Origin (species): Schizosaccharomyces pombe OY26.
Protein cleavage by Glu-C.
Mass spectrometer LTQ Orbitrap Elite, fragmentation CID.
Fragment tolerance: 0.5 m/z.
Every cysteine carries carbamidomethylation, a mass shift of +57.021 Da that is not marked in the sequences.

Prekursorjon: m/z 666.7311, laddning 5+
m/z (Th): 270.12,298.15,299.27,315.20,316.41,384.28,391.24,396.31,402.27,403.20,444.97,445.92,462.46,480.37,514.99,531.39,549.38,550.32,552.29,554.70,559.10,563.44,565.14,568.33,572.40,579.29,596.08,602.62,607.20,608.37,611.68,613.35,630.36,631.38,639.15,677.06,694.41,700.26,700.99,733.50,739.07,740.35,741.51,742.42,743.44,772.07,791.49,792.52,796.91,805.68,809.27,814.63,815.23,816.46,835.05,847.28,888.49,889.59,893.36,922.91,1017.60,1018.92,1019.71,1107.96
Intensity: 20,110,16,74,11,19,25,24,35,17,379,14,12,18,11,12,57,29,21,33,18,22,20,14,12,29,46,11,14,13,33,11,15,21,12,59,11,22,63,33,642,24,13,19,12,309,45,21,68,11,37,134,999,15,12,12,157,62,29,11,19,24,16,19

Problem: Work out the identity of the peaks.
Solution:
391.24: b7^2
396.31: y7^2
444.97: y8^2
565.14: y5
739.07: b19^3
772.07: b20^3
791.49: y7
792.52: y7 M+1
815.23: b21^3
888.49: y8
889.59: y8 M+1

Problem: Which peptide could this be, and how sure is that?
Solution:
1. ILSDPVRRRQFDSVDENADVEPPESTTKE, confident